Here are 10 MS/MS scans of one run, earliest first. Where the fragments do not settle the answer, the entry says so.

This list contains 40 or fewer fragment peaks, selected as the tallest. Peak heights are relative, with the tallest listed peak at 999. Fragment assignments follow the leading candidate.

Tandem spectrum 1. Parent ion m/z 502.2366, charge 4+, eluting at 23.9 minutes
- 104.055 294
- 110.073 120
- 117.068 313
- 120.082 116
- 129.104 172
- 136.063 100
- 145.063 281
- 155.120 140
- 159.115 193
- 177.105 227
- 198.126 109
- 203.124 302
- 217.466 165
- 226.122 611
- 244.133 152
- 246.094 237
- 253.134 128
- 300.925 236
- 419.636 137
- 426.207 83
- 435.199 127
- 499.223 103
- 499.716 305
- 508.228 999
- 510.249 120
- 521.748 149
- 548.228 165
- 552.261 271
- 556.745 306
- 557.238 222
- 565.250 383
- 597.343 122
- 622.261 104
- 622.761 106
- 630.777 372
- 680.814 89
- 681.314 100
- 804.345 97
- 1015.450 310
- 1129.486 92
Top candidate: unknown
Observed mass: 2004.917 Da

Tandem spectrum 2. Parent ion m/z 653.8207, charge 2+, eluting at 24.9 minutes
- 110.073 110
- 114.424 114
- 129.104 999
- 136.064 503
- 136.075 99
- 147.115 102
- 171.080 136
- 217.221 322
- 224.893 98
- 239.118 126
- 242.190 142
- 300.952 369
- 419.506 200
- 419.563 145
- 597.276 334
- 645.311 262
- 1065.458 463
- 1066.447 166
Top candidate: no peptide assigned
Observed mass: 1305.627 Da

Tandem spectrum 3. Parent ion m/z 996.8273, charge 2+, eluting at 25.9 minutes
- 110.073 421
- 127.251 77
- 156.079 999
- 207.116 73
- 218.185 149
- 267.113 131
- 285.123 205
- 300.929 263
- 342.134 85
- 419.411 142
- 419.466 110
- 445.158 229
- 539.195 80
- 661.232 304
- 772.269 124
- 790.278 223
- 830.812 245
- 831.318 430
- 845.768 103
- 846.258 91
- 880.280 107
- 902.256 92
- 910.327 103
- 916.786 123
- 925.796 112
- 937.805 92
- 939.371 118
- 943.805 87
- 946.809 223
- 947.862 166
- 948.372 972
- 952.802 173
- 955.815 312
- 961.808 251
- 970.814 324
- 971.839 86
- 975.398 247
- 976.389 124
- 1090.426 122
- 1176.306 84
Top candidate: unidentified
Observed mass: 1991.640 Da

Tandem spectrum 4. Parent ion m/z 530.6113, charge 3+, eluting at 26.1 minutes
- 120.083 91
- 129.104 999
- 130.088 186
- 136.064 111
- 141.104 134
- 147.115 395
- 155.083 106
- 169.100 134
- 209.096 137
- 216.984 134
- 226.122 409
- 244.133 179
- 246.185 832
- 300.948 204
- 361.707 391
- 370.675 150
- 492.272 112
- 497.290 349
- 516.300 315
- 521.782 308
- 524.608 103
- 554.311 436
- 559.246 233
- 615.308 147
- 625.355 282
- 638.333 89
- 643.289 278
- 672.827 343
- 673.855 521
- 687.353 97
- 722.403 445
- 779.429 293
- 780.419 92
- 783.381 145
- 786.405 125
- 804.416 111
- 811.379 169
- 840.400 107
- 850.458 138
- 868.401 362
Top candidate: not identified
Observed mass: 1588.812 Da

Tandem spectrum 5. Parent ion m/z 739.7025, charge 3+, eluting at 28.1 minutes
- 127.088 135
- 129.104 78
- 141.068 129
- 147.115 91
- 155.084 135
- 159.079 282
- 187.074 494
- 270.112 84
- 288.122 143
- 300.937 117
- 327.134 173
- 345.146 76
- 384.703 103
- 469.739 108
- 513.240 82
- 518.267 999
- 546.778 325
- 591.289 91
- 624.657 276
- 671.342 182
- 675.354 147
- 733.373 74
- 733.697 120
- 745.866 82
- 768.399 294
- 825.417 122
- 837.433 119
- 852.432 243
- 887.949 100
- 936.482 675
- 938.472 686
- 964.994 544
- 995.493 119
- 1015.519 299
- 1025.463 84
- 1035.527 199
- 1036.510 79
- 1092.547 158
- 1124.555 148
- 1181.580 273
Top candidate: unidentified
Observed mass: 2216.086 Da

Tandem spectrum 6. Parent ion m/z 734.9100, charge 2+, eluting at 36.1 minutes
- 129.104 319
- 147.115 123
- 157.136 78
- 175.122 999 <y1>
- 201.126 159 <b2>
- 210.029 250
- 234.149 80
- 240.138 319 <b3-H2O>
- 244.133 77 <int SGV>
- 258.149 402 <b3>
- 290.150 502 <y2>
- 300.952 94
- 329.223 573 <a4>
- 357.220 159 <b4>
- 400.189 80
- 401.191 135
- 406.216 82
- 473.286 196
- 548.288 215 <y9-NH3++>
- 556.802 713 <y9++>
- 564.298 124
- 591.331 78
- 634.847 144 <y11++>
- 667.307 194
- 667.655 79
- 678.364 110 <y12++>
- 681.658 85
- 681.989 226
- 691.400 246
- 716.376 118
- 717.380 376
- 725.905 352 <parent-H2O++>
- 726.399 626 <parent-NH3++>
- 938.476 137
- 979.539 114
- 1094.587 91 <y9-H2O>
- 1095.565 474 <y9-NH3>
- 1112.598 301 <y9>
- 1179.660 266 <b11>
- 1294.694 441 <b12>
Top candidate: ISGVPIVNNREDR
ID confidence: 0.90
Observed mass: 1467.805 Da

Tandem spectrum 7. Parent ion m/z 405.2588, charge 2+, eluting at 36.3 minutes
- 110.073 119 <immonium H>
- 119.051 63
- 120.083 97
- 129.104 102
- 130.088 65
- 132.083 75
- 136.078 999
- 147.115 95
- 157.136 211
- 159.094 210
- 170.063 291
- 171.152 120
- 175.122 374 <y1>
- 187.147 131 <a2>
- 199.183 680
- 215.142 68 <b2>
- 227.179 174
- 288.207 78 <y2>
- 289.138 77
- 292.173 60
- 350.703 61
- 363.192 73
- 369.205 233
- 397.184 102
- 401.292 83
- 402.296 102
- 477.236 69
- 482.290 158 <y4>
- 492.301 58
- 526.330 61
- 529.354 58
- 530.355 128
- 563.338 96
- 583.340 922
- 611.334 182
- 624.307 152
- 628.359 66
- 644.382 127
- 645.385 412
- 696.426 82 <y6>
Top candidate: ITLHGLR
ID confidence: 0.80
Observed mass: 808.503 Da

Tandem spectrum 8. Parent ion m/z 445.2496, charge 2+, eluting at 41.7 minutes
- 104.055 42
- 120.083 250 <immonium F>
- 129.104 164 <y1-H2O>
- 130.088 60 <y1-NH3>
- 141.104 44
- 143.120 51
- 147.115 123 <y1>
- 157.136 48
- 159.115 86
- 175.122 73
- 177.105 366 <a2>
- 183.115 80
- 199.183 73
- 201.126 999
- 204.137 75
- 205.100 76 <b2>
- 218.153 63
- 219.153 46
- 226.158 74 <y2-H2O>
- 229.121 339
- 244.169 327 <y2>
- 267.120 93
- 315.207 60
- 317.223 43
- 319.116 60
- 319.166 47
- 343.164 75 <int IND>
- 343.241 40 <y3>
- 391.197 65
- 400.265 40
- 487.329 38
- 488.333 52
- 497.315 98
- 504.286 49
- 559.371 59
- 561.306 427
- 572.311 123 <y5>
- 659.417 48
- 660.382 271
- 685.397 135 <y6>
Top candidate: GFINDVPK
ID confidence: 0.90
Observed mass: 888.485 Da

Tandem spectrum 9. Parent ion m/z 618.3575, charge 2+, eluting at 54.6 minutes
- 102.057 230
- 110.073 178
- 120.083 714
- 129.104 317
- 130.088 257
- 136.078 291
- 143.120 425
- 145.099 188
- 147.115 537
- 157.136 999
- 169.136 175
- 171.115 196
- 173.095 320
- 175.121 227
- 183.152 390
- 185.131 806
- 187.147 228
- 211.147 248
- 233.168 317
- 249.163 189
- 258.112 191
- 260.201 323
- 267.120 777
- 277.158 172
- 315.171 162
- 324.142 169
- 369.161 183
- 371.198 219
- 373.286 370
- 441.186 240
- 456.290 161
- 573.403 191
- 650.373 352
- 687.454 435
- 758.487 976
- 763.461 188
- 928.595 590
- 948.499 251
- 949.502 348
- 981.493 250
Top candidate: not identified
Observed mass: 1234.700 Da

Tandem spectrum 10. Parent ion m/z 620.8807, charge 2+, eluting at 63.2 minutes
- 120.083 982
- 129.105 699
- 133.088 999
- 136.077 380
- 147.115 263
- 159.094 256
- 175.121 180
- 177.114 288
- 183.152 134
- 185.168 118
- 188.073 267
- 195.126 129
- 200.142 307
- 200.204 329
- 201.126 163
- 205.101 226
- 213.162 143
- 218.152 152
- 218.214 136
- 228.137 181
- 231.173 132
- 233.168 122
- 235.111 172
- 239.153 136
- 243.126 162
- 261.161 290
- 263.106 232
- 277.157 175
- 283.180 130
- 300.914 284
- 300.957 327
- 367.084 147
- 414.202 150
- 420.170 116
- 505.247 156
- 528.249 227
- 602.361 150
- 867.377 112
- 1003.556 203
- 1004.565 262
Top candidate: no confident match
Observed mass: 1239.747 Da

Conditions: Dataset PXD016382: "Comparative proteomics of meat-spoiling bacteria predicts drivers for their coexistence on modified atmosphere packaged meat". Conditions of this sample: material: bacterial cells; medium: meat simulation medium; time: exponential growth phase. Cleaved with trypsin. Spectra were recorded on Q Exactive HF-X using HCD fragmentation.